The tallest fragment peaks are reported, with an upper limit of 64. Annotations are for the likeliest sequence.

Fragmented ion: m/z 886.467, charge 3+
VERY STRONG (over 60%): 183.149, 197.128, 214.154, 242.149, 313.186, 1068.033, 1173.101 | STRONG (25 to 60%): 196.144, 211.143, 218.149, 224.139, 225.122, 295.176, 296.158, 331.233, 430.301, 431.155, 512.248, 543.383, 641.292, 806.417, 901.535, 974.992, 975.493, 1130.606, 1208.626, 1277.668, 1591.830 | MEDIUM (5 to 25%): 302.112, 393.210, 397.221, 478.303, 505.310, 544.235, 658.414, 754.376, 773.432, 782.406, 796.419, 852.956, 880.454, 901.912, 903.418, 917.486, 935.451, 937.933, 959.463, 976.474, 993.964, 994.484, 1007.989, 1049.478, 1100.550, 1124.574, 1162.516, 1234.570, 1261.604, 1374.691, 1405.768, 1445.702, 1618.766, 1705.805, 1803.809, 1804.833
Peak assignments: 218.149: y2 +AK; 331.233: y3 +I; 430.301: y4 +V; 543.383: y5 +I; 658.414: y6 +D; 773.432: y7 +D; 901.535: y8 +K; 1130.606: y10 +ND; 1277.668: y11 +F; 1405.768: y12 +K; 1591.830: y14 +GE; 796.419: y14^2; 852.956: y15^2 +L; 917.486: y16^2 +E; 974.992: y17^2 +D; 1068.033: y18^2 +W; 1124.574: y19^2 +I; 1173.101: y20^2 +P; 782.406: y20^3; 1208.626: y21^2 +A; 242.149: b2 +QL; 313.186: b3 +A; 224.139: b2-18; 225.122: b2-17; 295.176: b3-18; 296.158: b3-17; 393.210: b4-17; 505.310: b5-18; 806.417: b7-18; 935.451: b8-18; 1049.478: b18-17^2; 214.154: a2; 880.454: prec-18^3; 183.149: int(PI-28); 211.143: int(PI); 302.112: int(WD); 397.221: int(PIW); 431.155: int(WDE); 512.248: int(PIWD); 544.235: int(IWDE); 641.292: int(PIWDE); 754.376: int(PIWDEL); 975.493: y17^2 13C
Hits:
1) QLAPIWDELGEKFNDKDDIVIAK (0.99)
Mods: none; Chemical formula: C121H189N29O38; Calculated monoisotopic mass: 2656.3748 Da; Intensity explained: 77%; Bond coverage: 18 of 22; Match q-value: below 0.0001; Protein match: Protein disulfide-isomerase (MEDL_49254, A0A8S3TYR7); Protein positions: 398-420; Stretches of unproven order: Q1-L2, G10-E11, N14-D15, A22-K23

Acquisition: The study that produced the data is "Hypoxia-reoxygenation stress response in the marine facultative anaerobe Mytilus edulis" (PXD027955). organism=Mytilus edulis. Experimental condition: material: digestive gland mitochondria; extract: phosphoprotein enrichment; treatment: normoxic control. The proteins had been digested by trypsin. These spectra were measured on Q Exactive.